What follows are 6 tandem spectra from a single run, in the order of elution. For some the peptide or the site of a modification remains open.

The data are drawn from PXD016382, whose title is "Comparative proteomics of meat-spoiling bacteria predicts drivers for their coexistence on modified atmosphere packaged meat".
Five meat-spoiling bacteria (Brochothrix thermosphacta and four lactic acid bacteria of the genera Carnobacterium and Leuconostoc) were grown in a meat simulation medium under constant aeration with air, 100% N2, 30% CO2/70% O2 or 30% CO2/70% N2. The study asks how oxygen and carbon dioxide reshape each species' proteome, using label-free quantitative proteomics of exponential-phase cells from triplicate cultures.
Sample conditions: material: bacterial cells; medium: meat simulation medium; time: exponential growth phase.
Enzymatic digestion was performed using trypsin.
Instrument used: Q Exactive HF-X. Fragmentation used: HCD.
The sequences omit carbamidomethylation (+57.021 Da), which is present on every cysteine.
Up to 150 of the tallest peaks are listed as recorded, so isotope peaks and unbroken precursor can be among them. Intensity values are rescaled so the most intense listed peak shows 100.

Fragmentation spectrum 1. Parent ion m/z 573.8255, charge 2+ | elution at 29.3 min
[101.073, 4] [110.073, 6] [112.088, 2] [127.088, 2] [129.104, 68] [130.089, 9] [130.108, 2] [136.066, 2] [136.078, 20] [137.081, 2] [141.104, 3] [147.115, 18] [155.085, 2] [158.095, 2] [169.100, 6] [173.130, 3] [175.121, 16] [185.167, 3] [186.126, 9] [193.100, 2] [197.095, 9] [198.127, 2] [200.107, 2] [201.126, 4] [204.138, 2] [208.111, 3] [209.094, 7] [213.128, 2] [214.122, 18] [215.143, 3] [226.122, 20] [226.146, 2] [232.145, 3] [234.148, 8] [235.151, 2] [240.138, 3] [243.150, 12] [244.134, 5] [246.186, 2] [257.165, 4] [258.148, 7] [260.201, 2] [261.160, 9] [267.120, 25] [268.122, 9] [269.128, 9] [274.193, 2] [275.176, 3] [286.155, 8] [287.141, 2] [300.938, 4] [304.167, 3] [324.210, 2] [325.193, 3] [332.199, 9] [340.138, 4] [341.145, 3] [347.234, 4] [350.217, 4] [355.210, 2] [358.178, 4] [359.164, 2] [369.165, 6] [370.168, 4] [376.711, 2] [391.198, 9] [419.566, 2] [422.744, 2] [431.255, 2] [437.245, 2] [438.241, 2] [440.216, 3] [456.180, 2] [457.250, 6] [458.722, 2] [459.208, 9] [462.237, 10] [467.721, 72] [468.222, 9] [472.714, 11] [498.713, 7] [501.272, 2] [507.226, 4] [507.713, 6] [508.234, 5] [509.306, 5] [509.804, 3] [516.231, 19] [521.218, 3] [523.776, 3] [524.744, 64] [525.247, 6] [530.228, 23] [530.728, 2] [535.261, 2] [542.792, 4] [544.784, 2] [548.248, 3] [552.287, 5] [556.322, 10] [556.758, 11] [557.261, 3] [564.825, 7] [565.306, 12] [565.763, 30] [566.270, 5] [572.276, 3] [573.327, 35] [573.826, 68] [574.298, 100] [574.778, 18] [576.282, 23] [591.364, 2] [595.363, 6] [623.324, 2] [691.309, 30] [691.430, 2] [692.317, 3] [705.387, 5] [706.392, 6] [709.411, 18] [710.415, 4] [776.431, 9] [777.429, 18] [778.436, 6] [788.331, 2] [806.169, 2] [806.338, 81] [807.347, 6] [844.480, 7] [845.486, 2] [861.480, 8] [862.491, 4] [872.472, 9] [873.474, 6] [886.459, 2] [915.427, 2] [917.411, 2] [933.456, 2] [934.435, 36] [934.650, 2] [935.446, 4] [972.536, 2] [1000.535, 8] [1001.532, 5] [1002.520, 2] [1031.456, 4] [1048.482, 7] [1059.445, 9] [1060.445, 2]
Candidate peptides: {"ERPLVNYQK": "strong, 90%"}
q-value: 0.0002; Source protein: Uncharacterized protein (BTBSAS_90013, A0A1D2L5R7); Neutral mass: 1145.636 Da
Fragment matches:
101.073	imm(Q)
112.088	imm(R-NH3)
129.104	y1-H2O
130.089	y1-NH3
130.108	y1-H2O isotope
136.078	imm(Y)
137.081	imm(Y) isotope
147.115	y1
240.138	b4-NH3^2+
257.165	y2-H2O
258.148	y2-NH3
269.128	b2-NH3
275.176	y2
286.155	b2
355.210	b6^2+
431.255	y7^2+
438.241	y3
509.306	y8^2+
509.804	y8^2+ isotope
535.261	y4-NH3
552.287	y4
564.825	precursor-H2O^2+
565.306	precursor-NH3^2+
573.826	precursor^2+
595.363	b5
709.411	b6
710.415	b6 isotope
844.480	a7
845.486	a7 isotope
872.472	b7
873.474	b7 isotope
972.536	a8
1000.535	b8
1001.532	b8 isotope

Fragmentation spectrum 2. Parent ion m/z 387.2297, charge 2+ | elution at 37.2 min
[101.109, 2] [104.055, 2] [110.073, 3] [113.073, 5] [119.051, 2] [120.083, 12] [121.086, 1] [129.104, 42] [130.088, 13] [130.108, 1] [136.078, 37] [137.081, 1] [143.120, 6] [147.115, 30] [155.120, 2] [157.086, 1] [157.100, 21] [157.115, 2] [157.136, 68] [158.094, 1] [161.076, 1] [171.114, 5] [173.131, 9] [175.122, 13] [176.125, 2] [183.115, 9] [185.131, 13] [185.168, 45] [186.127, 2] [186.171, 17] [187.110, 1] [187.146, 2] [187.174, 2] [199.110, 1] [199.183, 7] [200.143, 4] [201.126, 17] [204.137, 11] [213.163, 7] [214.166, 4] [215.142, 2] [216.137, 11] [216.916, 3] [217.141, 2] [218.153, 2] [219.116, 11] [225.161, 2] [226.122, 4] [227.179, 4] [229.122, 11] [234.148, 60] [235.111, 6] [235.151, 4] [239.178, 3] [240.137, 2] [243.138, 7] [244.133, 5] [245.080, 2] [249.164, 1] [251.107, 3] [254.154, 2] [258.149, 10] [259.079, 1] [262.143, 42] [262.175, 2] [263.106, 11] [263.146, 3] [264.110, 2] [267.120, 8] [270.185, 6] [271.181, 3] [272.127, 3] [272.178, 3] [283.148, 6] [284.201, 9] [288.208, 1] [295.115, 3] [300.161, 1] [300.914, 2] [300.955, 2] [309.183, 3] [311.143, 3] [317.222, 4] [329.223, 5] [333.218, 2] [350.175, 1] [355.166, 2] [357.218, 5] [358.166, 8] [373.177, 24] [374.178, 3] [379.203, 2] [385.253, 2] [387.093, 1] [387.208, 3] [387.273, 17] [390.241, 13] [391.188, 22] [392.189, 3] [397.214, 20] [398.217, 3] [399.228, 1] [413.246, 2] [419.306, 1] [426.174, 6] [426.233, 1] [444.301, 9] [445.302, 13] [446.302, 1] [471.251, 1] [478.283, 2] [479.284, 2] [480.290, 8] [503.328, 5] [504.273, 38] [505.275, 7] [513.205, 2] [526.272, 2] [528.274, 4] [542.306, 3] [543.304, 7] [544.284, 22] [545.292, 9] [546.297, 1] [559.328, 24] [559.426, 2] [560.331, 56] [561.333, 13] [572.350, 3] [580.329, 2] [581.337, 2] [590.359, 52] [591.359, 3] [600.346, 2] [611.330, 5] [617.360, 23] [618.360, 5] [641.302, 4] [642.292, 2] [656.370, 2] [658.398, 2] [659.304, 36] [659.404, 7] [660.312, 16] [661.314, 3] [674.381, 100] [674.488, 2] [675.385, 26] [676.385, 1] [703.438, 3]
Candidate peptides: {"VGLLEDK": "very strong, 99%"}
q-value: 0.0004; Source protein: ABC transporter ATP-binding protein (BTBSAS_90116, A0A1D2LPR8); Neutral mass: 772.445 Da
Fragment matches:
101.109	imm(K)
129.104	a2
130.088	y1-NH3
130.108	a2 isotope
147.115	y1
157.100	b2
244.133	y2-H2O
262.143	y2
263.146	y2 isotope
270.185	b3
284.201	int(GLL)
309.183	y5^2+
358.166	int(LED)
373.177	y3-H2O
374.178	y3-H2O isotope
391.188	y3
392.189	y3 isotope
413.246	int(GLLE)
471.251	int(LLED)
504.273	y4
505.275	y4 isotope
617.360	y5
618.360	y5 isotope
656.370	y6-H2O
674.381	y6
675.385	y6 isotope
676.385	y6 2nd isotope
Likely interfering peptide: AISLGVSK (2+), giving b2 185.131, y2 234.148, y3 333.218, y4 390.241, y5 503.328, y6 590.359

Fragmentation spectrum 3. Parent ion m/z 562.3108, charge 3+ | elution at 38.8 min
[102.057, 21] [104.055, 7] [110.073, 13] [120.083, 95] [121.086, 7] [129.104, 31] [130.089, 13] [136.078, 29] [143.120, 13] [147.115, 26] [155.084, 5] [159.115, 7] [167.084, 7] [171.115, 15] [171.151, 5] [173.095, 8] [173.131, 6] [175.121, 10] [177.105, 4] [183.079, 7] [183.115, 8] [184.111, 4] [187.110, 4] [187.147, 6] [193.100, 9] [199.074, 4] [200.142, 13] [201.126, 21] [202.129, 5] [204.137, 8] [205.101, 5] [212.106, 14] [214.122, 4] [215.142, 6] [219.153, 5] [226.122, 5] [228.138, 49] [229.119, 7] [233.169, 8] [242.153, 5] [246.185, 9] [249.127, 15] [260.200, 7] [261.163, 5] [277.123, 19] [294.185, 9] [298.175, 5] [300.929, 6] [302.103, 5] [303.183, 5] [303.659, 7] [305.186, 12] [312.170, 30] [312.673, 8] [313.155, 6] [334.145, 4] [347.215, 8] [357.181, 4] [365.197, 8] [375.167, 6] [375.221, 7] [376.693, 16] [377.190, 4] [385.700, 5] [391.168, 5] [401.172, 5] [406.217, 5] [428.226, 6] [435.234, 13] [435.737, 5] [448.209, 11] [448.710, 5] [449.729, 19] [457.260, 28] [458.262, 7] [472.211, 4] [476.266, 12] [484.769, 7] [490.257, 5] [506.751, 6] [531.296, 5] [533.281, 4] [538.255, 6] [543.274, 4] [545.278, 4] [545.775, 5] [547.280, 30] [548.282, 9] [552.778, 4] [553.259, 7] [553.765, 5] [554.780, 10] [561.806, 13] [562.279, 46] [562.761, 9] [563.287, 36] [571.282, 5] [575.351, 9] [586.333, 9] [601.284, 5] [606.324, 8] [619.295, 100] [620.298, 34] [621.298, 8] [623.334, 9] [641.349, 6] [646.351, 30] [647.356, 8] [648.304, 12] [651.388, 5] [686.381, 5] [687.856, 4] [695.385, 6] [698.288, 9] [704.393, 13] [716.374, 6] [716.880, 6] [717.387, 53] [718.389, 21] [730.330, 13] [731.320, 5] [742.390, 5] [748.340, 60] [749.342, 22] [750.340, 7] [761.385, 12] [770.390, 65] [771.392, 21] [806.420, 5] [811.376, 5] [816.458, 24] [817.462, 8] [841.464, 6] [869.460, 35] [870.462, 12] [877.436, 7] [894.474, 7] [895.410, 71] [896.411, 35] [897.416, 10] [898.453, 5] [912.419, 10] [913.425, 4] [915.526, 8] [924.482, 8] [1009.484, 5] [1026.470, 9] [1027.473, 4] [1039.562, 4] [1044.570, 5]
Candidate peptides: {"RVSNPSEVVAVGDEVK": "very strong, 99%"}
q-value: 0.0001; Source protein: 30S ribosomal protein S1 (rpfA, A0A1D2LUN4); Neutral mass: 1683.911 Da
Fragment matches:
102.057	imm(E)
120.083	b2-NH3^2+
129.104	y1-H2O
130.089	y1-NH3
147.115	y1
228.138	int(AVG)
246.185	y2
302.103	int(GDE)
312.170	b6-H2O^2+
312.673	b6-H2O^2+ isotope
376.693	b7-H2O^2+
385.700	b7^2+
401.172	int(VGDE)
435.234	b8^2+
435.737	b8^2+ isotope
457.260	b4
458.262	b4 isotope
484.769	b9^2+
490.257	y4
547.280	y5
548.282	y5 isotope
606.324	y12-NH3^2+
623.334	b6-H2O
641.349	b6
646.351	y6
647.356	y6 isotope
717.387	y7
718.389	y7 isotope
742.390	a7
761.385	b15-NH3^2+
770.390	b7
771.392	b7 isotope
816.458	y8
817.462	y8 isotope
841.464	a8
869.460	b8
870.462	b8 isotope
915.526	y9
1039.562	b10
1044.570	y10
Likely interfering peptide: EAGYEVTDLK (2+), giving y2 260.200, y5 575.351, y6 704.393, b7 750.340, y8 924.482

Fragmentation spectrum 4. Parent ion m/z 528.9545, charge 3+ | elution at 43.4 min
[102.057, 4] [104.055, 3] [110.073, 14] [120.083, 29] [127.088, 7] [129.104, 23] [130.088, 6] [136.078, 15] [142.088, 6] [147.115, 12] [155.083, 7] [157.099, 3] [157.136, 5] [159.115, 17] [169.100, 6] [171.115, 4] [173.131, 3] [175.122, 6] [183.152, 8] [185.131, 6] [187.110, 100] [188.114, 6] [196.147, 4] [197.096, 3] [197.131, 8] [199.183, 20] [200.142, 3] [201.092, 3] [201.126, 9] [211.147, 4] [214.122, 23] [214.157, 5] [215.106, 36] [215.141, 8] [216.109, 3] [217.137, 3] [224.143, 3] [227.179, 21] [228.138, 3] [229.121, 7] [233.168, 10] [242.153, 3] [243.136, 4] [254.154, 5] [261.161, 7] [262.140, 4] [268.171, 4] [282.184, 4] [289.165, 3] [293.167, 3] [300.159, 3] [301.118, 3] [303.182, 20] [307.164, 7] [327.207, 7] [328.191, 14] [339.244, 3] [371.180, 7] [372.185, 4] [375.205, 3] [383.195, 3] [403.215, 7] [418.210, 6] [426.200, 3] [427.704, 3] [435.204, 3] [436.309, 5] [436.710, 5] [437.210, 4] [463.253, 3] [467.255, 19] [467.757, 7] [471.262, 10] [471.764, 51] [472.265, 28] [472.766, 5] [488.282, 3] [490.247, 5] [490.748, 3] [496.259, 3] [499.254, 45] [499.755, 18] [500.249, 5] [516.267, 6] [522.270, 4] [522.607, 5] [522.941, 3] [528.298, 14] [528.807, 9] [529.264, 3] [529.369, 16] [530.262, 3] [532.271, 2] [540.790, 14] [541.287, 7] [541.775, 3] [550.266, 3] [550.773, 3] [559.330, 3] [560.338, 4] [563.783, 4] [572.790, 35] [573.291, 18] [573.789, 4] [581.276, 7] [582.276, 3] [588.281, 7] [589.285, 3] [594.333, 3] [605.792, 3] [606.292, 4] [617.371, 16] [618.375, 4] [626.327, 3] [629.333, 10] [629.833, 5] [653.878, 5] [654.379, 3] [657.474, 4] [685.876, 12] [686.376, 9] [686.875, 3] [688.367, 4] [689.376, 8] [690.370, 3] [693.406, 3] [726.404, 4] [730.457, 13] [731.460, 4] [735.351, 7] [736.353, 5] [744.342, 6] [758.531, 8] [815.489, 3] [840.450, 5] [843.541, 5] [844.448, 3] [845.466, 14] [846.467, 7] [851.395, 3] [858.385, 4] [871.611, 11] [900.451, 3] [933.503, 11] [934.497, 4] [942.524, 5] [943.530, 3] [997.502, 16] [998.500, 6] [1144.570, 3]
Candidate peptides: {"DVLLFPTM[+15.9949]RPHDK": "very strong, 99%"}
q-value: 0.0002; Source protein: Lysine--tRNA ligase (lysS, A0A291BXU3); Neutral mass: 1583.842 Da
Fragment matches:
104.055	imm(M)
110.073	imm(H)
120.083	imm(F)
129.104	y1-H2O
130.088	y1-NH3
147.115	y1
187.110	a2
188.114	a2 isotope
197.096	b2-H2O
215.106	b2
216.109	b2 isotope
262.140	y2
328.191	b3
467.255	y8-CH4SO^2+
467.757	y8-CH4SO^2+ isotope
490.247	y8-H2O^2+
490.748	y8-H2O^2+ isotope
496.259	y4
499.254	y8^2+
499.755	y8^2+ isotope
540.790	y9-CH4SO^2+
563.783	y9-H2O^2+
572.790	y9^2+
573.291	y9^2+ isotope
573.789	y9^2+ 2nd isotope
629.333	y10^2+
629.833	y10^2+ isotope
653.878	y11-CH4SO^2+
654.379	y11-CH4SO^2+ isotope
685.876	y11^2+
686.376	y11^2+ isotope
686.875	y11^2+ 2nd isotope
726.404	y12-H2O^2+
900.451	y7
933.503	y8-CH4SO
997.502	y8
998.500	y8 isotope
1144.570	y9
Likely interfering peptide: MDRLPLNYYDQR (3+), giving y1 175.122, y2 303.182, y3 418.210, b4 516.267, y4 581.276, y5 744.342, b7 840.450, y6 858.385

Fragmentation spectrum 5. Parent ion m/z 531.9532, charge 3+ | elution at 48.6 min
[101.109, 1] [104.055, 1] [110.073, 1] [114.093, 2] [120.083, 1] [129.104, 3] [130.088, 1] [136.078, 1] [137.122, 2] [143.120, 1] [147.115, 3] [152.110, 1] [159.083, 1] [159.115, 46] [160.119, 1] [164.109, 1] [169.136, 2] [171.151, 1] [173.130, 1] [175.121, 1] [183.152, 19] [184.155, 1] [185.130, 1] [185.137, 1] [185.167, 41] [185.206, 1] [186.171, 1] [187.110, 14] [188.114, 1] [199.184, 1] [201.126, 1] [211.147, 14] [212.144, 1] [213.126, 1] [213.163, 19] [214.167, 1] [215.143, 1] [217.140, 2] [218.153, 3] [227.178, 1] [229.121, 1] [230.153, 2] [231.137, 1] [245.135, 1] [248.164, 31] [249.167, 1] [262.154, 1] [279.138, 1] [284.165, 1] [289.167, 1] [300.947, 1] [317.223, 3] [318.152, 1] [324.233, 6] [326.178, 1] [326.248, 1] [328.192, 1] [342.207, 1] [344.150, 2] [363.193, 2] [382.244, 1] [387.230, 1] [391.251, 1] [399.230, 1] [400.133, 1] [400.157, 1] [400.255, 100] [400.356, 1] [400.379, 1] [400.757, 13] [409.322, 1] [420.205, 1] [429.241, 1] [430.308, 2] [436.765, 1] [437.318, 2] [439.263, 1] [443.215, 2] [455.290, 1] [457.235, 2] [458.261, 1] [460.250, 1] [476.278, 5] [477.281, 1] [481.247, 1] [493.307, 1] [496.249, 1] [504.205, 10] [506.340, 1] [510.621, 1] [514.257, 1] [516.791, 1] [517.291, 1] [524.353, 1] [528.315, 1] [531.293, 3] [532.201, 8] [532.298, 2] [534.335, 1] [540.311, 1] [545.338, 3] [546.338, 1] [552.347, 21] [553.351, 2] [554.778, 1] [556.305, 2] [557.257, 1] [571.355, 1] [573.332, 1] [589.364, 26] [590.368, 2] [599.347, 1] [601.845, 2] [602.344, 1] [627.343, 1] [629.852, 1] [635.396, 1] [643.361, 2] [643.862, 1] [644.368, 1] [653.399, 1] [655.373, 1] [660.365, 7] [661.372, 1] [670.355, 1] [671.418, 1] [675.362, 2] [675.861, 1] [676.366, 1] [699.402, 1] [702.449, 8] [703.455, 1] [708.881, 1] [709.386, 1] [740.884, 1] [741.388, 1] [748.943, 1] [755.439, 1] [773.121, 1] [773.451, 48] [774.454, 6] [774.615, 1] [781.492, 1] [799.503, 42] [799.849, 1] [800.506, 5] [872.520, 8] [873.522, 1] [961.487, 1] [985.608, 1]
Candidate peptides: {"LMM[+15.9949]GILAGRPFESR": "weak, 50%", "LM[+15.9949]MGILAGRPFESR": "very weak, 5%", "something else": "weak, 45%"}
Positional isomers that this scan does not fully resolve.
Neutral mass: 1592.838 Da
Fragment matches for the leading candidate:
104.055	imm(M)
120.083	imm(F)
175.121	y1
217.140	a2
245.135	b2
262.154	y2
460.250	y8^2+
516.791	y9^2+
517.291	y9^2+ isotope
573.332	y10^2+
601.845	y11^2+
602.344	y11^2+ isotope
675.362	b6
676.366	b6 isotope
740.884	y13^2+
741.388	y13^2+ isotope

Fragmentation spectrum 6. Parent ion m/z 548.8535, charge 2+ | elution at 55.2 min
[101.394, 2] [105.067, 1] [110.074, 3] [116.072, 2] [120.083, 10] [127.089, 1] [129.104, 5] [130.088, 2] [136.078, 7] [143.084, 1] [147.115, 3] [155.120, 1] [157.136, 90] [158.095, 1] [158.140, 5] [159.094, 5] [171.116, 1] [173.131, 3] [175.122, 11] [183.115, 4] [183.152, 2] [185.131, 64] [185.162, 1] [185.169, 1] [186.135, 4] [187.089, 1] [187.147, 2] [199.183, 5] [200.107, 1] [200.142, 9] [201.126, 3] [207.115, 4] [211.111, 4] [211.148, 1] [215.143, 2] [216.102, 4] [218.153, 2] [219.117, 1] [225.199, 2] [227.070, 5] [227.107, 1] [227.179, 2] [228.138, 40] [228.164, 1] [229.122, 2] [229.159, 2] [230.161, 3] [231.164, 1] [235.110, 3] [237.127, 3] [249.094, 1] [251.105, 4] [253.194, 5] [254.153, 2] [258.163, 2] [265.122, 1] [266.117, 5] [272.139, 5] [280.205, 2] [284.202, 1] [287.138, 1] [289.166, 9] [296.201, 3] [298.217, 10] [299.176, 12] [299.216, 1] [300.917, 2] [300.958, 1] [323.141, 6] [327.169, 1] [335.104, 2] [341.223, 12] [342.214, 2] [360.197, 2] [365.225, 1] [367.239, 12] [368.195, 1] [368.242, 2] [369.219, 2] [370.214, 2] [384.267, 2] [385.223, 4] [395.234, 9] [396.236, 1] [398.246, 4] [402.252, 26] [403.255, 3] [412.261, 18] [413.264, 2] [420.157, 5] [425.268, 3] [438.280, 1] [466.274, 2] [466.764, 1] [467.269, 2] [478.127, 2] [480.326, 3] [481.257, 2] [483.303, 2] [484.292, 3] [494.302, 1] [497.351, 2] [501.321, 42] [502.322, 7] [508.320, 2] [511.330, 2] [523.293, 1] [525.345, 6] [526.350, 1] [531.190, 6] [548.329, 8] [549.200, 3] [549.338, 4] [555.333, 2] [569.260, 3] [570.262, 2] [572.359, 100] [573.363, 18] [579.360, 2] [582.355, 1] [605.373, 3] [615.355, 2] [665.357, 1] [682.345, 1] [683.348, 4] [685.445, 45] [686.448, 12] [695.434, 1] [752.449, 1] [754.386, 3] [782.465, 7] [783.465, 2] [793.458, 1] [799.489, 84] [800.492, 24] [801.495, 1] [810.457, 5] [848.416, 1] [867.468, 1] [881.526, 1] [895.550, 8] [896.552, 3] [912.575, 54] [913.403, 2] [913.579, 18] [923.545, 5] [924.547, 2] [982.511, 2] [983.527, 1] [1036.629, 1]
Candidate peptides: {"AIINLAVLNR": "very strong, 99%"}
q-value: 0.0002; Neutral mass: 1095.692 Da
Fragment matches:
157.136	a2
158.095	y1-NH3
158.140	a2 isotope
171.116	int(AV)
175.122	y1
185.131	b2
186.135	b2 isotope
199.183	int(II-CO)
200.142	int(IN-CO)
227.179	int(II)
228.138	int(IN)
272.139	y2-NH3
280.205	b3-H2O
284.202	int(LAV)
289.166	y2
298.217	b3
299.176	int(NLA)
341.223	int(IIN)
384.267	a4
385.223	y3-NH3
395.234	b4-NH3
396.236	b4-NH3 isotope
398.246	int(NLAV)
402.252	y3
403.255	y3 isotope
412.261	b4
413.264	b4 isotope
484.292	y4-NH3
497.351	a5
501.321	y4
502.322	y4 isotope
508.320	b5-NH3
525.345	b5
526.350	b5 isotope
555.333	y5-NH3
572.359	y5
573.363	y5 isotope
579.360	b6-NH3
685.445	y6
686.448	y6 isotope
782.465	y7-NH3
783.465	y7-NH3 isotope
799.489	y7
800.492	y7 isotope
801.495	y7 2nd isotope
895.550	y8-NH3
896.552	y8-NH3 isotope
912.575	y8
913.579	y8 isotope